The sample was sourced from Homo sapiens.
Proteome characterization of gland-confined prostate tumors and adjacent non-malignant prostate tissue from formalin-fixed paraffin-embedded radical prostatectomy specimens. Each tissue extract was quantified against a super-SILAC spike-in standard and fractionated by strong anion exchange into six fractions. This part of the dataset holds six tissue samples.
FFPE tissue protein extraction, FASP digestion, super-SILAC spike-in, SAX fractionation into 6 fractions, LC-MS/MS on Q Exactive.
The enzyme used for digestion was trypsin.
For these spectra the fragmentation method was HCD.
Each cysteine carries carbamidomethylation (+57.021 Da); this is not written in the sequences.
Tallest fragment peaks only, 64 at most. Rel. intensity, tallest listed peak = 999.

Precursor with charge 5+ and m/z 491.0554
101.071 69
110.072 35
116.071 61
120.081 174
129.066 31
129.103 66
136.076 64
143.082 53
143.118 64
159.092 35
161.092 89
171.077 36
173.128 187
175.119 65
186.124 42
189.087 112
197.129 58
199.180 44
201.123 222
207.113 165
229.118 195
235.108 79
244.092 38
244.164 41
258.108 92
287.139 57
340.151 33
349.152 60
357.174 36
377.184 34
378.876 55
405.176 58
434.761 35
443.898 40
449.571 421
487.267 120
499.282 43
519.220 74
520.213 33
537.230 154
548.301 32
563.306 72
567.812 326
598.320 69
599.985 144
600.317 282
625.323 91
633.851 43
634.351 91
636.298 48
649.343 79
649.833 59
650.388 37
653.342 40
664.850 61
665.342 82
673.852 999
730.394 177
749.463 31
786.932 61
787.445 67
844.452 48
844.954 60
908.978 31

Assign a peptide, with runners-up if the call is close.
STSFNVQDLLPDHEYKFRVR (very high)

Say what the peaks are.
  101.071 Imm-Q
  110.072 Imm-H
  120.081 Imm-F
  136.076 Imm-Y
  161.092 a2
  171.077 b2-18
  175.119 y1
  189.087 b2
  201.123 int DL-28
  207.113 int SF-28
  229.118 int DL
  235.108 int SF
  244.092 int QD
  258.108 b3-18
  349.152 int SFN
  357.174 int QDL
  378.876 y8(3+)
  405.176 b4-18
  434.761 y6(2+)
  449.571 y10(3+)
  487.267 y11(3+)
  499.282 y7(2+)
  519.220 b5-18
  537.230 b5
  563.306 y13(3+)
  567.812 y8(2+)
  625.323 y9(2+)
  636.298 b6
  664.850 y10-18(2+)
  665.342 y10-17(2+)
  673.852 y10(2+)
  730.394 y11(2+)
  786.932 y12(2+)
  844.452 y13(2+)
  844.954 y13(2+) iso1

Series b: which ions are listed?
b2, b5 and b6.

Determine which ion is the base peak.
The ion at m/z 673.852 is y10(2+), corresponding to the last 10 residues (PDHEYKFRVR), charge 2+.

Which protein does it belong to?
Myosin light chain kinase, smooth muscle (MYLK, Q15746), residues 1386 to 1405.

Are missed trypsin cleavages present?
2 left uncut: after K16 and R18.